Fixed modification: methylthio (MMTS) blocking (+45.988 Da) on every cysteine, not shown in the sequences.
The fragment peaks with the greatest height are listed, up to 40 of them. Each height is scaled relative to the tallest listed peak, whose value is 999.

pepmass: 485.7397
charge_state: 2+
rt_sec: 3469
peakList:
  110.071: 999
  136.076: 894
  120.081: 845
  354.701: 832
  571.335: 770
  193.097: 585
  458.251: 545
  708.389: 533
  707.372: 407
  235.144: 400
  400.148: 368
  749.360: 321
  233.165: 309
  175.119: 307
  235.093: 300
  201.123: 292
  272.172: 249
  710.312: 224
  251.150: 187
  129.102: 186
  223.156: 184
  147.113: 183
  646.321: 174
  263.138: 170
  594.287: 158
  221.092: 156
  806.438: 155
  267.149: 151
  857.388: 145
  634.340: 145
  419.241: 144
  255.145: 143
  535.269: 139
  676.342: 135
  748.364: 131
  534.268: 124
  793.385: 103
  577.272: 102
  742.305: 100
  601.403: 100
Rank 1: IFTEWM(ox)K
Match probability: 90%
Modifications: oxidation on M6
Chemical formula: C46H67N9O12S
Explained intensity: 18%
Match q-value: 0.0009
Protein: Propionate--CoA ligase (Acss2, A0A8I6GJ11)
Species: Rattus norvegicus
Precursor neutral mass: 969.465 Da
Order not shown by the fragments: T3-M6
Labelled peaks: 120.081: imm(F), 233.165: a2, 710.312: y5, 129.102: y1-H2O, 147.113: y1, 646.321: y5-CH4SO, 857.388: y6, 793.385: y6-CH4SO

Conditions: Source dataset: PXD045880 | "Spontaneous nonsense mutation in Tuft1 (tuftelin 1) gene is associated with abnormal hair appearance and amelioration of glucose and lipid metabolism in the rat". Origin (species): Rattus norvegicus. The sample: strain: BXH6 recombinant inbred; material: liver; genotype: Tuft1 nonsense mutant. The protein sample was treated with trypsin for digestion. Fragment spectra were generated by HCD and measured on Orbitrap Exploris 480.